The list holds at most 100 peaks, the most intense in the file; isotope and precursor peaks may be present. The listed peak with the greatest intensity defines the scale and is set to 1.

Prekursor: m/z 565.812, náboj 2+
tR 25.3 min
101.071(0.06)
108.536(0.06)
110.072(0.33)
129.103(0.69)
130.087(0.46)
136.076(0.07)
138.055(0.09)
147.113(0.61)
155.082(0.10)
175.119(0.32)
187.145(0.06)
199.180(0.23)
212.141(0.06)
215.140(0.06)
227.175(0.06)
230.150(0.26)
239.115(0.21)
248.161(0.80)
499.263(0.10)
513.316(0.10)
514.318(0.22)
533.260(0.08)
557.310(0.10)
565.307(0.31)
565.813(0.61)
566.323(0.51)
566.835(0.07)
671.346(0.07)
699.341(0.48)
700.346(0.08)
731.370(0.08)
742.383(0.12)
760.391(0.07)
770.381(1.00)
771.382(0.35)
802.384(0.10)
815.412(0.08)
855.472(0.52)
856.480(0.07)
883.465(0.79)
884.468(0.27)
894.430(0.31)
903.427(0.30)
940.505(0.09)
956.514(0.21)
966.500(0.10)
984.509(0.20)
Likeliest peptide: LNRDAEALTK
ID confidence: secure
Modifications: none
Elemental formula: C47H83N15O17
Calculated monoisotopic mass: 1129.6091 Da
Bonds covered: 5 of 9
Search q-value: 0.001
From protein: Cleavage and polyadenylation specificity factor subunit 1 (CPSF1, Q10570)
Protein positions: 43-52
Taxon: Homo sapiens
Precursor neutral mass: 1129.609 Da
Residues whose order the peaks leave open: L1-D4, A5-E6
Marked peaks: 147.113 is y1; 248.161 is y2; 499.263 is b4; 699.341 is b6; 770.381 is b7; 883.465 is b8; 984.509 is b9; 129.103 is y1-H2O; 130.087 is y1-NH3; 230.150 is y2-H2O; 966.500 is b9-H2O; 671.346 is a6; 742.383 is a7; 855.472 is a8; 956.514 is a9; 565.813 is precursor 2+; 187.145 is LT-CO internal; 215.140 is LT internal; 700.346 is b6 13C; 771.382 is b7 13C; 856.480 is a8 13C; 884.468 is b8 13C

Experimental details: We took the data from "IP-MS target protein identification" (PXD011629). Proteolytic enzyme: trypsin. Fragmented by HCD.